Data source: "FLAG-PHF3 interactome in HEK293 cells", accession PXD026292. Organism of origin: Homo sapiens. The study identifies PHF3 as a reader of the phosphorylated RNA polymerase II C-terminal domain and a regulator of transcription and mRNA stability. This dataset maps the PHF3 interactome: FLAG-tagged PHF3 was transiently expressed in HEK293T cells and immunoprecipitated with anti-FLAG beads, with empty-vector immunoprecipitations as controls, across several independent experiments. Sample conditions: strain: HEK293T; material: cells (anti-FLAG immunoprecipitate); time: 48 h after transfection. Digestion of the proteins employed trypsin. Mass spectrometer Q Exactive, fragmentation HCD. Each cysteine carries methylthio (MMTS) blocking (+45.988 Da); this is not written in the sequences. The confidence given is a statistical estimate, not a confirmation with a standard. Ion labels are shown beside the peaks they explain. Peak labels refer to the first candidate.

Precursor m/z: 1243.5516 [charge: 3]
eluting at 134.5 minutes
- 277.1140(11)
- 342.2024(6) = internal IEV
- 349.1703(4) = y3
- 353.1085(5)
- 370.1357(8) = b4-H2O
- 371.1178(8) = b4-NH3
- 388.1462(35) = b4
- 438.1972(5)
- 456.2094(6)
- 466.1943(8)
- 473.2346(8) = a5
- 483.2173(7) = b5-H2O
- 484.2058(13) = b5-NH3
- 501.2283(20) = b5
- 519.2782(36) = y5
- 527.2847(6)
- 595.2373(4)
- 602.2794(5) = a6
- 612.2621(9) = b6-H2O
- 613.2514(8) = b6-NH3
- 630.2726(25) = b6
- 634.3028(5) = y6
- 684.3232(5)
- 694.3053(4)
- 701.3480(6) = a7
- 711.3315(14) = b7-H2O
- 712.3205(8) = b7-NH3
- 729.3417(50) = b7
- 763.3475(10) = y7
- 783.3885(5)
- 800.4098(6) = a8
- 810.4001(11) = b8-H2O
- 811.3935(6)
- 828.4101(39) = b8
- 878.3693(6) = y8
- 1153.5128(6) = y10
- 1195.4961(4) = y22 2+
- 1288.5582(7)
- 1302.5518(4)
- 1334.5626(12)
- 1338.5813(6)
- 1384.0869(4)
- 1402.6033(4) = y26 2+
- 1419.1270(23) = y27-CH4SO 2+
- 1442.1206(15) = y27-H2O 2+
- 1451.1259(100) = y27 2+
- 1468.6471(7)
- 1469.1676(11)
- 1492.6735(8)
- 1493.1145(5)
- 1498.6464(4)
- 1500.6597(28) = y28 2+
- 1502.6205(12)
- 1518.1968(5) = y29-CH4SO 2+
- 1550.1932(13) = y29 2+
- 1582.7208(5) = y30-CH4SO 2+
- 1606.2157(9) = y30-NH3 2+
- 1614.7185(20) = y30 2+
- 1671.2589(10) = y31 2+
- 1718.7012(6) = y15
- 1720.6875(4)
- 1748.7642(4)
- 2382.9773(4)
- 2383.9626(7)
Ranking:
* N[+0.9840]SGQIEVVPEVSVSSSHSSVSSCLEM[+15.9949]KDEDGLDSK: likely
* NSGQ[+0.9840]IEVVPEVSVSSSHSSVSSCLEM[+15.9949]KDEDGLDSK: long shot
The peaks do not settle the modification site.
Organism: Homo sapiens
Measured neutral mass: 3727.633 Da